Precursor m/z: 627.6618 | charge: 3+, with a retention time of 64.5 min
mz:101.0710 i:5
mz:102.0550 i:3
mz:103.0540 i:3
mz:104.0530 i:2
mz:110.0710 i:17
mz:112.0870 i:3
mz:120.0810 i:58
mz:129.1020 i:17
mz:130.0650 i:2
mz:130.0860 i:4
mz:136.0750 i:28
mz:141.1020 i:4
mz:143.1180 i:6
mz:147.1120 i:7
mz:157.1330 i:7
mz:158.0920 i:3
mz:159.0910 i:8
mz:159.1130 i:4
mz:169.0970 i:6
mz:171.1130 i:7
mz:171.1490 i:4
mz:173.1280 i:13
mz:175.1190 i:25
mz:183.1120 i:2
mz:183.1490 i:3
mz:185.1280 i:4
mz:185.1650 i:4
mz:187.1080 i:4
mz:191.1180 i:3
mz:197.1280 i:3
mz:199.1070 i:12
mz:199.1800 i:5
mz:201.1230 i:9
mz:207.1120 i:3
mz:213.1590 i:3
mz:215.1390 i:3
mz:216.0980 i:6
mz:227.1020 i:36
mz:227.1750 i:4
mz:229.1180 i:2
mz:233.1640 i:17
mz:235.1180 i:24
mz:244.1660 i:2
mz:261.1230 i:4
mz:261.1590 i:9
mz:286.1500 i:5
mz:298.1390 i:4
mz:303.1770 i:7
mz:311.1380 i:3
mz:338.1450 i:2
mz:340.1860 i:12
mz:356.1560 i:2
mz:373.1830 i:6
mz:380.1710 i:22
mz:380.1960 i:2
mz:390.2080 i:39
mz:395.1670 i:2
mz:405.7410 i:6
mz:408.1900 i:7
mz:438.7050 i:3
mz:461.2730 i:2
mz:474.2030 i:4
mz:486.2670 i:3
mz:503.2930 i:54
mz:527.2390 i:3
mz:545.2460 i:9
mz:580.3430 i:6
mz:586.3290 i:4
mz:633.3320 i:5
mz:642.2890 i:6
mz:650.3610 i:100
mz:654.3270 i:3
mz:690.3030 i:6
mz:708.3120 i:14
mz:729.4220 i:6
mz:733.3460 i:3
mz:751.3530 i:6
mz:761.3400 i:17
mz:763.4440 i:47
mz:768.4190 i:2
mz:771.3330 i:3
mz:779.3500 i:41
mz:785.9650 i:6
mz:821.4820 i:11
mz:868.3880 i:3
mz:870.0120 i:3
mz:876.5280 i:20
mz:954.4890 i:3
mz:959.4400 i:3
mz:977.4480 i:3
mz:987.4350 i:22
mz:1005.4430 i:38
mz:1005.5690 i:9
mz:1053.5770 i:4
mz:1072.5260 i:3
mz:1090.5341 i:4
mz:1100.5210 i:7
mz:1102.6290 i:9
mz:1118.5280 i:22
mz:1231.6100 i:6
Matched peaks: no ion series assigned
Rank 1: no reliable match

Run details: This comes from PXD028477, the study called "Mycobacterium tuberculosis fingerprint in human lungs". The study's record names Homo sapiens and Mycobacterium tuberculosis H37Rv. Recorded for this sample: material: exhaled breath condensate; extract: total protein, trypsin digest. Proteolysis: trypsin. The mass spectrometer used for acquisition was Q Exactive HF-X.